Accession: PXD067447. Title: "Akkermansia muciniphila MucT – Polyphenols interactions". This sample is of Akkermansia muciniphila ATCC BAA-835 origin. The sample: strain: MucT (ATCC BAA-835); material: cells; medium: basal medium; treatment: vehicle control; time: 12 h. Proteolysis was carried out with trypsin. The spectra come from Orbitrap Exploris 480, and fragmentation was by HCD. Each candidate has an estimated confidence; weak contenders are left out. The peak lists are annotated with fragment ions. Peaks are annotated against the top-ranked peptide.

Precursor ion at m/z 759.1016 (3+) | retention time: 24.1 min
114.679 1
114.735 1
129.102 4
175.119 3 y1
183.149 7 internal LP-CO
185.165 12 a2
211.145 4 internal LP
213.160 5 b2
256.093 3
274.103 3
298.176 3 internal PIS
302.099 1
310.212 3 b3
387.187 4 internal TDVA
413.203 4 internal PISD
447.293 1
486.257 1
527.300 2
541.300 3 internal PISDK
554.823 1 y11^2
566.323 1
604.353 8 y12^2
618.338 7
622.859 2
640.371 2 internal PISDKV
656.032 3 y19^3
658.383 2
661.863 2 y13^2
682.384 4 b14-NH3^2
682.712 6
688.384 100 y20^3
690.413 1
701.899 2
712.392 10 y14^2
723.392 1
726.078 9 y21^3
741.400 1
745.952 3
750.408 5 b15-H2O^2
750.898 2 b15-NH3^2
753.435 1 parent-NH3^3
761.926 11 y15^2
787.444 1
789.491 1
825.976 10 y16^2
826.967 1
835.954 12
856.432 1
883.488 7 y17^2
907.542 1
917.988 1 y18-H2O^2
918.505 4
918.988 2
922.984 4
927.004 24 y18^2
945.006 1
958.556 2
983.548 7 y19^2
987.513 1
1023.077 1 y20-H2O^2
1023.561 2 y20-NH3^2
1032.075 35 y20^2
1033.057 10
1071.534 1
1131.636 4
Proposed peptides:
1) VLPISDKVTDVAAAHRTALAAR - near certain, 99%
Modified residues: none
Theoretical neutral mass: 2274.2808 Da
Cleavages seen: 12 of 21
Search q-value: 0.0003
Source protein: Threonine--tRNA ligase (thrS, B2UMJ4)
Organism: Akkermansia muciniphila
Order not shown by the fragments: A12-A21